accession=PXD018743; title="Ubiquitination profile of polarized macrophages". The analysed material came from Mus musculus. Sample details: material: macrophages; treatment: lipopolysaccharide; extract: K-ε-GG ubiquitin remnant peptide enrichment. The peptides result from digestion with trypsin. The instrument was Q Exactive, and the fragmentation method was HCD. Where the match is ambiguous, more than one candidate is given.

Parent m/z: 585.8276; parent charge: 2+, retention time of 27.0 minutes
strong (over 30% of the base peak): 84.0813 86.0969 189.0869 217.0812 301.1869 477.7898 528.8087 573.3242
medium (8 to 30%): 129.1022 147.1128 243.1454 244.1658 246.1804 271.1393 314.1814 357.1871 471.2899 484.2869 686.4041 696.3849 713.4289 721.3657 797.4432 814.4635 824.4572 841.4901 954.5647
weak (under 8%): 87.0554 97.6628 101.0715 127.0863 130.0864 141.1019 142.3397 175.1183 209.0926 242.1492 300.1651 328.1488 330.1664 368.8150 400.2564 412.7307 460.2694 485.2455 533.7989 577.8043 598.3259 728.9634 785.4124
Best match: NK(+114.04)QIPTEVK
Posterior probability: 0.99
Modifications: a diglycine remnant of ubiquitin on K2
Calculated mass: 1169.6404 Da
Precursor mass error: +0.2 ppm
Explained intensity: 47%
Bond coverage: 6 of 8
Protein's organism: Mus musculus
Order not shown by the fragments: P5-E7
Fragment matches:
immonium K-NH3	84.0813
y(5)	573.3242
immonium L/I	86.0969
y(8)^2+	528.8087
y(1)-H2O	129.1022
b(2)	357.1871
y(1)	147.1128
y(7)	814.4635
y(2)	246.1804
y(6)	686.4041
internal K(+114.04)QI	484.2869
y(7)-NH3	797.4432
internal PTE	328.1488
a(1)	87.0554
b(4)	598.3259
b(3)	485.2455
immonium Q	101.0715
y(1)-NH3	130.0864
internal TEV	330.1664